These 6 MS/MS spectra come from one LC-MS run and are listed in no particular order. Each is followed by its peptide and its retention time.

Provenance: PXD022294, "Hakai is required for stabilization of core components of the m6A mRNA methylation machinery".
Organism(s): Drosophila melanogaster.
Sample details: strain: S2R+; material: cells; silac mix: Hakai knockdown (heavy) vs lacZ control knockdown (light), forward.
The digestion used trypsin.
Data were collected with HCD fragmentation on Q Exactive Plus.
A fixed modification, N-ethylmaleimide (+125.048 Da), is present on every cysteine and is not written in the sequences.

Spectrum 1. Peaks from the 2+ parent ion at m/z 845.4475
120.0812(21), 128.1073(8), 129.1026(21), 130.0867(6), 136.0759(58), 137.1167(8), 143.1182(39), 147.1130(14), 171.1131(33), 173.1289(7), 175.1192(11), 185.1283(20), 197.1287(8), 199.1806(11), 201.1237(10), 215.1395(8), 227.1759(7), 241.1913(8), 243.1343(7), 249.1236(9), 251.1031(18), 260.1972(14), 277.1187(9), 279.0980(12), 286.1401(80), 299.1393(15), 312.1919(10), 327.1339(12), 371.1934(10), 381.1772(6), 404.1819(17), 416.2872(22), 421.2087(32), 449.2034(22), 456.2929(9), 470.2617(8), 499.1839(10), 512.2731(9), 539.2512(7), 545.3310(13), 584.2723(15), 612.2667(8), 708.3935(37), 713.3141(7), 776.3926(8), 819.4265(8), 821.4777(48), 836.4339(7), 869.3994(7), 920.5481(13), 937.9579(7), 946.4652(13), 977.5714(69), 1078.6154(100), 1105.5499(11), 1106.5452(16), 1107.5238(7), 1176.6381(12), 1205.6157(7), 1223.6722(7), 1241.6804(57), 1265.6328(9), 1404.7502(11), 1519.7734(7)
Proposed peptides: {"GLDYYTGVIYEGVLK": "90%"}
Assigned peaks:
120.0812(21) (?), 128.1073(8) (?), 129.1026(21) (y1-H2O), 130.0867(6) (y1-NH3), 136.0759(58) (immonium Y), 137.1167(8) (?), 143.1182(39) (a2), 147.1130(14) (y1), 171.1131(33) (b2), 173.1289(7) (?), 175.1192(11) (?), 185.1283(20) (?), 197.1287(8) (?), 199.1806(11) (?), 201.1237(10) (?), 215.1395(8) (?), 227.1759(7) (?), 241.1913(8) (?), 243.1343(7) (?), 249.1236(9) (?), 251.1031(18) (int DY-CO), 260.1972(14) (y2), 277.1187(9) (?), 279.0980(12) (int DY), 286.1401(80) (b3), 299.1393(15) (int YY-CO), 312.1919(10) (?), 327.1339(12) (int YY), 371.1934(10) (?), 381.1772(6) (?), 404.1819(17) (?), 416.2872(22) (y4), 421.2087(32) (a4), 449.2034(22) (b4), 456.2929(9) (?), 470.2617(8) (?), 499.1839(10) (?), 512.2731(9) (?), 539.2512(7) (?), 545.3310(13) (y5), 584.2723(15) (a5), 612.2667(8) (b5), 708.3935(37) (y6), 713.3141(7) (b6), 776.3926(8) (?), 819.4265(8) (?), 821.4777(48) (y7), 836.4339(7) (parent-H2O++), 869.3994(7) (b8), 920.5481(13) (y8), 937.9579(7) (?), 946.4652(13) (?), 977.5714(69) (y9), 1078.6154(100) (y10), 1105.5499(11) (?), 1106.5452(16) (?), 1107.5238(7) (?), 1176.6381(12) (?), 1205.6157(7) (?), 1223.6722(7) (y11-H2O), 1241.6804(57) (y11), 1265.6328(9) (?), 1404.7502(11) (y12), 1519.7734(7) (y13)
Eluted at 137.1 min

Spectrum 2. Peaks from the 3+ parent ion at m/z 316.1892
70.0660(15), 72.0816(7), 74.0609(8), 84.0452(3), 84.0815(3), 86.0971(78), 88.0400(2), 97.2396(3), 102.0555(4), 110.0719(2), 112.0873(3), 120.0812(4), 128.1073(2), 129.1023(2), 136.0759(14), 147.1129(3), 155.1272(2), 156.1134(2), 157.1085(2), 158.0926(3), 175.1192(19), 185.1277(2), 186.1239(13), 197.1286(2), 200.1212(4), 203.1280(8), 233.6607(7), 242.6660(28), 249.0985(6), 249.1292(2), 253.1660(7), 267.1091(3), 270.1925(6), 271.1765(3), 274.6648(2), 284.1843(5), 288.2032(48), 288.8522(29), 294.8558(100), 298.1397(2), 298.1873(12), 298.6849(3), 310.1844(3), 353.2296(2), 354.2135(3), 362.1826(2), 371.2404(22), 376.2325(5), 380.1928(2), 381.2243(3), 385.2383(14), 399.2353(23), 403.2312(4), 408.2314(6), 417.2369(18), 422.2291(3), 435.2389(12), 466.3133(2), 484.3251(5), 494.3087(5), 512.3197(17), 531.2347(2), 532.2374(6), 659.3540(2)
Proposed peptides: {"LRELM[+15.9949]LR": "99%"}
Assigned peaks:
70.0660(15) (?), 72.0816(7) (?), 74.0609(8) (?), 84.0452(3) (immonium E-H2O), 84.0815(3) (?), 86.0971(78) (immonium L/I), 88.0400(2) (?), 97.2396(3) (?), 102.0555(4) (immonium E), 110.0719(2) (?), 112.0873(3) (immonium R-NH3), 120.0812(4) (?), 128.1073(2) (?), 129.1023(2) (?), 136.0759(14) (?), 147.1129(3) (?), 155.1272(2) (?), 156.1134(2) (?), 157.1085(2) (y1-H2O), 158.0926(3) (y1-NH3), 175.1192(19) (y1), 185.1277(2) (?), 186.1239(13) (?), 197.1286(2) (?), 200.1212(4) (b3++), 203.1280(8) (?), 233.6607(7) (?), 242.6660(28) (y4-CH4SO++), 249.0985(6) (?), 249.1292(2) (?), 253.1660(7) (b2-NH3), 267.1091(3) (?), 270.1925(6) (b2), 271.1765(3) (y2-NH3), 274.6648(2) (y4++), 284.1843(5) (?), 288.2032(48) (y2), 288.8522(29) (?), 294.8558(100) (parent-CH4SO+++), 298.1397(2) (?), 298.1873(12) (?), 298.6849(3) (?), 310.1844(3) (parent-H2O+++), 353.2296(2) (?), 354.2135(3) (?), 362.1826(2) (?), 371.2404(22) (a3), 376.2325(5) (?), 380.1928(2) (?), 381.2243(3) (b3-H2O), 385.2383(14) (y6-CH4SO++), 399.2353(23) (b3), 403.2312(4) (?), 408.2314(6) (y6-H2O++), 417.2369(18) (y6++), 422.2291(3) (?), 435.2389(12) (y3), 466.3133(2) (?), 484.3251(5) (a4), 494.3087(5) (b4-H2O), 512.3197(17) (b4), 531.2347(2) (?), 532.2374(6) (?), 659.3540(2) (b5)
Eluted at 41.5 min

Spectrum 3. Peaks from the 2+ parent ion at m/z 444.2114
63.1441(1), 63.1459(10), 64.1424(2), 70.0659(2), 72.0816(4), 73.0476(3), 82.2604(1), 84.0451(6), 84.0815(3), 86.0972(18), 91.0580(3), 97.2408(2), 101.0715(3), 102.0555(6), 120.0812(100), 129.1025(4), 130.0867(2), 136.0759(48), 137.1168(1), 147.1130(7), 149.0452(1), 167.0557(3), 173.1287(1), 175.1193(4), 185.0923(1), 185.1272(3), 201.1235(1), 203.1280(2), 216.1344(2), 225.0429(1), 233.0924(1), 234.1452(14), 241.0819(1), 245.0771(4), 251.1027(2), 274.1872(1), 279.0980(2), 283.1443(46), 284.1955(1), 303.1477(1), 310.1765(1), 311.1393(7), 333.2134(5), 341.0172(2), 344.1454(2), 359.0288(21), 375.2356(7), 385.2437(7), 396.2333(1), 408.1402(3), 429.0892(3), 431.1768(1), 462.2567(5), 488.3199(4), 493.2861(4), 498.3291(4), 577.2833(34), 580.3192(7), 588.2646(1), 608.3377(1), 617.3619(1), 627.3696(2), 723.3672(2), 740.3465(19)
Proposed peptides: {"FYDEVSK": "99%"}
Assigned peaks:
63.1441(1) (?), 63.1459(10) (?), 64.1424(2) (?), 70.0659(2) (?), 72.0816(4) (immonium V), 73.0476(3) (?), 82.2604(1) (?), 84.0451(6) (immonium E-H2O), 84.0815(3) (immonium K-NH3), 86.0972(18) (?), 91.0580(3) (?), 97.2408(2) (?), 101.0715(3) (?), 102.0555(6) (immonium E), 120.0812(100) (immonium F), 129.1025(4) (y1-H2O), 130.0867(2) (y1-NH3), 136.0759(48) (immonium Y), 137.1168(1) (?), 147.1130(7) (y1), 149.0452(1) (?), 167.0557(3) (?), 173.1287(1) (?), 175.1193(4) (?), 185.0923(1) (?), 185.1272(3) (?), 201.1235(1) (?), 203.1280(2) (?), 216.1344(2) (y2-H2O), 225.0429(1) (?), 233.0924(1) (?), 234.1452(14) (y2), 241.0819(1) (?), 245.0771(4) (int DE), 251.1027(2) (int YD-CO), 274.1872(1) (?), 279.0980(2) (int YD), 283.1443(46) (a2), 284.1955(1) (?), 303.1477(1) (?), 310.1765(1) (?), 311.1393(7) (b2), 333.2134(5) (y3), 341.0172(2) (?), 344.1454(2) (int DEV), 359.0288(21) (?), 375.2356(7) (?), 385.2437(7) (?), 396.2333(1) (?), 408.1402(3) (int YDE), 429.0892(3) (?), 431.1768(1) (int DEVS), 462.2567(5) (y4), 488.3199(4) (?), 493.2861(4) (?), 498.3291(4) (?), 577.2833(34) (y5), 580.3192(7) (?), 588.2646(1) (?), 608.3377(1) (?), 617.3619(1) (?), 627.3696(2) (?), 723.3672(2) (?), 740.3465(19) (y6)
Eluted at 34.5 min

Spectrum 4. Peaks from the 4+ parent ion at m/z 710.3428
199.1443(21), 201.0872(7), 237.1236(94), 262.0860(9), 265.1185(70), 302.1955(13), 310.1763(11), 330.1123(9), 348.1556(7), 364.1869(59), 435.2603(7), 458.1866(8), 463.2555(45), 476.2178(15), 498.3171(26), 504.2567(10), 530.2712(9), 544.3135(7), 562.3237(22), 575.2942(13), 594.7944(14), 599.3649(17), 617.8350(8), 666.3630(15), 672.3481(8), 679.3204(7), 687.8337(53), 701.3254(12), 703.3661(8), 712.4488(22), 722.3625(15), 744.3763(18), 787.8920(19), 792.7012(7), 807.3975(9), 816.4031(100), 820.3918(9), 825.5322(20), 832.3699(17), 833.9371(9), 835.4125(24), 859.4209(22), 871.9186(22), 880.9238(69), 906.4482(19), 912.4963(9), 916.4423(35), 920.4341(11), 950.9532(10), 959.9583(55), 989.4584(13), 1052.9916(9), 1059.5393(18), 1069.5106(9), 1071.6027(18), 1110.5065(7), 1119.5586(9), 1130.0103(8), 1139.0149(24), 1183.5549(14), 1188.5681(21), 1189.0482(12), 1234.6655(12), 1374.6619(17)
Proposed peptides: {"TYVVVGDGESAEGSIWESLHFAGHYK": "99%"}
Assigned peaks:
199.1443(21) (int VV), 201.0872(7) (int AE), 237.1236(94) (a2), 262.0860(9) (?), 265.1185(70) (b2), 302.1955(13) (?), 310.1763(11) (y2), 330.1123(9) (?), 348.1556(7) (?), 364.1869(59) (b3), 435.2603(7) (a4), 458.1866(8) (?), 463.2555(45) (b4), 476.2178(15) (?), 498.3171(26) (?), 504.2567(10) (y4), 530.2712(9) (y9++), 544.3135(7) (b5-H2O), 562.3237(22) (b5), 575.2942(13) (y5), 594.7944(14) (y10++), 599.3649(17) (?), 617.8350(8) (?), 666.3630(15) (?), 672.3481(8) (?), 679.3204(7) (y11-NH3++), 687.8337(53) (y11++), 701.3254(12) (?), 703.3661(8) (?), 712.4488(22) (?), 722.3625(15) (y6), 744.3763(18) (y12++), 787.8920(19) (y13++), 792.7012(7) (y22+++), 807.3975(9) (y14-H2O++), 816.4031(100) (y14++), 820.3918(9) (?), 825.5322(20) (?), 832.3699(17) (?), 833.9371(9) (?), 835.4125(24) (?), 859.4209(22) (y7), 871.9186(22) (y15-H2O++), 880.9238(69) (y15++), 906.4482(19) (?), 912.4963(9) (?), 916.4423(35) (y16++), 920.4341(11) (b9), 950.9532(10) (y17-H2O++), 959.9583(55) (y17++), 989.4584(13) (b10-H2O), 1052.9916(9) (y19++), 1059.5393(18) (y9), 1069.5106(9) (?), 1071.6027(18) (?), 1110.5065(7) (y20++), 1119.5586(9) (?), 1130.0103(8) (y21-H2O++), 1139.0149(24) (y21++), 1183.5549(14) (?), 1188.5681(21) (?), 1189.0482(12) (?), 1234.6655(12) (?), 1374.6619(17) (y11)
Eluted at 128.8 min

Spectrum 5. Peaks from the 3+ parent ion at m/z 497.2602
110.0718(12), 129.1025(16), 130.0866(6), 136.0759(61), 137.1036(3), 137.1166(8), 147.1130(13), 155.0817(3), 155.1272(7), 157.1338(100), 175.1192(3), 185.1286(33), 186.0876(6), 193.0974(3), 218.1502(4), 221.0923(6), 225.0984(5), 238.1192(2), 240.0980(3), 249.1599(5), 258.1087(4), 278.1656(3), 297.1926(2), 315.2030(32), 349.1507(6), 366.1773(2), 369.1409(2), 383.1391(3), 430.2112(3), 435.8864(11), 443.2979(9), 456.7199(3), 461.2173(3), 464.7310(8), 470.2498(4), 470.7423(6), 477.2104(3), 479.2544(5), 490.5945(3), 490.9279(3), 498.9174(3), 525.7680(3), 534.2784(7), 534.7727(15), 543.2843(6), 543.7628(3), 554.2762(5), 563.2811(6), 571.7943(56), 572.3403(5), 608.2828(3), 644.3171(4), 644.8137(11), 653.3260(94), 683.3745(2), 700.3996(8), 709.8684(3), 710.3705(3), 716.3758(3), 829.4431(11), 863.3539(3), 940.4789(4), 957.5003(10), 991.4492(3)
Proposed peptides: {"ALYGQQEQEKPAK": "99%"}
Assigned peaks:
110.0718(12) (?), 129.1025(16) (y1-H2O), 130.0866(6) (y1-NH3), 136.0759(61) (immonium Y), 137.1036(3) (?), 137.1166(8) (?), 147.1130(13) (y1), 155.0817(3) (?), 155.1272(7) (?), 157.1338(100) (a2), 175.1192(3) (?), 185.1286(33) (b2), 186.0876(6) (int GQ), 193.0974(3) (int YG-CO), 218.1502(4) (y2), 221.0923(6) (int YG), 225.0984(5) (?), 238.1192(2) (?), 240.0980(3) (int QE-H2O), 249.1599(5) (?), 258.1087(4) (int QE), 278.1656(3) (?), 297.1926(2) (y3-H2O), 315.2030(32) (y3), 349.1507(6) (int YGQ), 366.1773(2) (?), 369.1409(2) (?), 383.1391(3) (?), 430.2112(3) (?), 435.8864(11) (y11+++), 443.2979(9) (y4), 456.7199(3) (?), 461.2173(3) (?), 464.7310(8) (?), 470.2498(4) (y8-H2O++), 470.7423(6) (y8-NH3++), 477.2104(3) (int YGQQ), 479.2544(5) (y8++), 490.5945(3) (?), 490.9279(3) (?), 498.9174(3) (?), 525.7680(3) (?), 534.2784(7) (y9-H2O++), 534.7727(15) (y9-NH3++), 543.2843(6) (y9++), 543.7628(3) (?), 554.2762(5) (?), 563.2811(6) (y10-NH3++), 571.7943(56) (y10++), 572.3403(5) (y5), 608.2828(3) (?), 644.3171(4) (y11-H2O++), 644.8137(11) (y11-NH3++), 653.3260(94) (y11++), 683.3745(2) (y6-NH3), 700.3996(8) (y6), 709.8684(3) (y12++), 710.3705(3) (y12++ 13C), 716.3758(3) (?), 829.4431(11) (y7), 863.3539(3) (?), 940.4789(4) (y8-NH3), 957.5003(10) (y8), 991.4492(3) (?)
Eluted at 23.0 min

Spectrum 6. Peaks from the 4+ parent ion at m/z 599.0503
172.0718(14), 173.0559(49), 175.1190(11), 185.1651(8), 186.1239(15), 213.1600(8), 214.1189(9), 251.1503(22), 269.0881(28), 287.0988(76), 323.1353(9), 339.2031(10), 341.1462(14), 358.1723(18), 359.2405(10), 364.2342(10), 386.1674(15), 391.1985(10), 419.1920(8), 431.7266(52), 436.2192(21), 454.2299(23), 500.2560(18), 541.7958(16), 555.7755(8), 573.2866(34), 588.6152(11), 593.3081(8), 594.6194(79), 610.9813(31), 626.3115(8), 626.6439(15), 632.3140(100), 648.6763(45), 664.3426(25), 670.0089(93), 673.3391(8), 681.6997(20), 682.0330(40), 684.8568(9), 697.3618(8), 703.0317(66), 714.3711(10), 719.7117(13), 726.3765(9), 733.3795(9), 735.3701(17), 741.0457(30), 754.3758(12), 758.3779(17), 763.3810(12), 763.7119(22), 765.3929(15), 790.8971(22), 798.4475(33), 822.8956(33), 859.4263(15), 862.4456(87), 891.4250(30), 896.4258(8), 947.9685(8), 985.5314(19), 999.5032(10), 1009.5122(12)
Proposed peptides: {"DGNVLLHEM[+15.9949]QIQHPTASM[+15.9949]IAR": "99%"}
Assigned peaks:
172.0718(14) (int GN), 173.0559(49) (b2), 175.1190(11) (y1), 185.1651(8) (int VL-CO), 186.1239(15) (int NV-CO), 213.1600(8) (int VL), 214.1189(9) (int NV), 251.1503(22) (int LH), 269.0881(28) (b3-H2O), 287.0988(76) (b3), 323.1353(9) (?), 339.2031(10) (?), 341.1462(14) (?), 358.1723(18) (a4), 359.2405(10) (y3), 364.2342(10) (int LLH), 386.1674(15) (b4), 391.1985(10) (?), 419.1920(8) (?), 431.7266(52) (y8++), 436.2192(21) (?), 454.2299(23) (?), 500.2560(18) (y9++), 541.7958(16) (?), 555.7755(8) (y10-NH3++), 573.2866(34) (?), 588.6152(11) (?), 593.3081(8) (y5), 594.6194(79) (y15+++), 610.9813(31) (?), 626.3115(8) (?), 626.6439(15) (?), 632.3140(100) (y16+++), 648.6763(45) (?), 664.3426(25) (y6), 670.0089(93) (y17+++), 673.3391(8) (?), 681.6997(20) (?), 682.0330(40) (?), 684.8568(9) (y12++), 697.3618(8) (?), 703.0317(66) (y18+++), 714.3711(10) (?), 719.7117(13) (?), 726.3765(9) (y13-CH4SO++), 733.3795(9) (?), 735.3701(17) (?), 741.0457(30) (y19+++), 754.3758(12) (?), 758.3779(17) (y13++), 763.3810(12) (?), 763.7119(22) (?), 765.3929(15) (y7), 790.8971(22) (y14-CH4SO++), 798.4475(33) (y8-CH4SO), 822.8956(33) (y14++), 859.4263(15) (y15-CH4SO++), 862.4456(87) (y8), 891.4250(30) (y15++), 896.4258(8) (?), 947.9685(8) (y16++), 985.5314(19) (?), 999.5032(10) (y9), 1009.5122(12) (?)
Eluted at 72.3 min